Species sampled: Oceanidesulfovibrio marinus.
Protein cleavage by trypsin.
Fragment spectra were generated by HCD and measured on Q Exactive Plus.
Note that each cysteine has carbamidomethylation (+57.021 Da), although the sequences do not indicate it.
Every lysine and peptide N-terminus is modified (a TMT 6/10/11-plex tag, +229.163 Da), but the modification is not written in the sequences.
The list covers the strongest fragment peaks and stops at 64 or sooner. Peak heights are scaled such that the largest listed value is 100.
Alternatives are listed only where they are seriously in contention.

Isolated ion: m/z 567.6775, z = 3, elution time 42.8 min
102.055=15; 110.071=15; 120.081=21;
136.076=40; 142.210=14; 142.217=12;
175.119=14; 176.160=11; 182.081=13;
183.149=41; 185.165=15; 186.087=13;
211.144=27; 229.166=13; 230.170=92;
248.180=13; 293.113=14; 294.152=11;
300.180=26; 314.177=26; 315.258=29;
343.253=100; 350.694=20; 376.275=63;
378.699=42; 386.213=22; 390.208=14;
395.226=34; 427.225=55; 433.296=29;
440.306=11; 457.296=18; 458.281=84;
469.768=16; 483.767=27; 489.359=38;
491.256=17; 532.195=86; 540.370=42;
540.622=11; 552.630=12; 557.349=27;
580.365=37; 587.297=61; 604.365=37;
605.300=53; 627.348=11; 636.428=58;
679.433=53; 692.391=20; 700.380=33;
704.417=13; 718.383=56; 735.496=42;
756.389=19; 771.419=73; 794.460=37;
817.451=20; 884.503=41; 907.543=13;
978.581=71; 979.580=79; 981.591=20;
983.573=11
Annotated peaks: [(376.275, "y1 +K"), (489.359, "y2 +L"), (636.428, "y3 +F"), (735.496, "y4 +V"), (627.348, "b3 +M[+15.9949]LH"), (314.177, "b3(2+)"), (756.389, "b4 +E"), (378.699, "b4(2+)"), (427.225, "b5(2+) +P"), (483.767, "b6(2+) +I"), (692.391, "b4-64"), (102.055, "E immonium"), (110.071, "H immonium"), (120.081, "F immonium"), (230.170, "whole tag")]
Leading candidate: M[+15.9949]LHEPIVFLK
Probability correct: 0.98
Formula: C75[13C]8H135N15[15N]2O18S
Precursor mass error: +0.3 ppm
Backbone bonds with an ion: 7 of 9
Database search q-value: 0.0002
Protein: Glutamyl-tRNA reductase (hemA, A0A6P1ZJA1)
Position in protein: 407-416
Taxon: Oceanidesulfovibrio marinus
Order not fixed by the main ion series: M1-H3